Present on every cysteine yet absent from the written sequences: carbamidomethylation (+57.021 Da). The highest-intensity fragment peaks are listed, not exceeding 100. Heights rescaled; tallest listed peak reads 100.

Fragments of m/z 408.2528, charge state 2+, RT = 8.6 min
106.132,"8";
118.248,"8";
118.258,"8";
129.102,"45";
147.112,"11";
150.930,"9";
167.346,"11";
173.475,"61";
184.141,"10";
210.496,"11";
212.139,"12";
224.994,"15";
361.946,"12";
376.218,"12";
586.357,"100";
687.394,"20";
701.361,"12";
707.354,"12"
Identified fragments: 129.102 y1-H2O, 147.112 y1, 212.139 b2-H2O, 376.218 y3, 586.357 y5, 687.394 y6
Peptide call: KTPLTQK
How sure: 98%
Modifications: none
Chemical formula: C36H66N10O11
Theoretical neutral mass: 814.4913 Da
Error: -0.3 ppm
Cleavages seen: 4 of 6
Order not shown by the fragments: P3-L4, T5-Q6

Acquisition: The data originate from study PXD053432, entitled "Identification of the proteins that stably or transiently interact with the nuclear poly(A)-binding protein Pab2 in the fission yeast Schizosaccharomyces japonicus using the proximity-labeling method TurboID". The sample originates from Schizosaccharomyces japonicus. Sample conditions: material: vegetative cells; genotype: Pab2-TurboID fusion; treatment: bait: Pab2-TurboID proximity labeling; extract: streptavidin enrichment of biotinylated proteins. The proteins had been digested by trypsin. Acquisition: HCD on Orbitrap Fusion.